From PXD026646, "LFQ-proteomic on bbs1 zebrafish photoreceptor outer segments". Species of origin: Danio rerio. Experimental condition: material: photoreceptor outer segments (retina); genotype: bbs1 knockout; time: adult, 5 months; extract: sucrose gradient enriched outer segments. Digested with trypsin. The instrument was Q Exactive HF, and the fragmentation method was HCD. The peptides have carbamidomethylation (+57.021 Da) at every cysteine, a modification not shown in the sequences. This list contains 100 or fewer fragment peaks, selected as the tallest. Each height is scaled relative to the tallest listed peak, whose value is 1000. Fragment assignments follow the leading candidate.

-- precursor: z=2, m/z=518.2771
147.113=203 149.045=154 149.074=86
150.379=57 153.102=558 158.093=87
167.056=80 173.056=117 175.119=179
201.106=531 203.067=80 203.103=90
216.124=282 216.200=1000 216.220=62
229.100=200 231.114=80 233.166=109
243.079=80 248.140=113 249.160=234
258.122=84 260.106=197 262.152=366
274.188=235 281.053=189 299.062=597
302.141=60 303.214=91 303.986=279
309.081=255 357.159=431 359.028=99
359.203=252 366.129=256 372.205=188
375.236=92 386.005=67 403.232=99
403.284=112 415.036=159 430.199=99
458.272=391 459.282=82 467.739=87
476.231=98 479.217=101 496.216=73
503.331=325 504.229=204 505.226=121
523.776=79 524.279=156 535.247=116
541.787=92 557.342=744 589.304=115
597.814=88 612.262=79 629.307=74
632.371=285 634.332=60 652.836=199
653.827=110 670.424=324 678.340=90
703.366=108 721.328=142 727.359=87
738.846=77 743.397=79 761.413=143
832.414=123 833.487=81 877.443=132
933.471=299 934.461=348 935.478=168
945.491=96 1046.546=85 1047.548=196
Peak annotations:
175.119	y1
262.152	y2
359.203	y3
458.272	y4
557.342	y5
670.424	y6
833.487	y7
203.067	b2
366.129	b3
479.217	b4
158.093	y1-17
Suggested sequence: SDYLVVPSR (0.99)
PTMs: none; Theoretical neutral mass: 1034.5397 Da; Precursor error: -0.0 ppm; Matched intensity: 19%; Protein: Nectin 1a isoform X2 (nectin1a, A0AC58I7T9); Organism: Danio rerio; Residues whose order the peaks leave open: S1-D2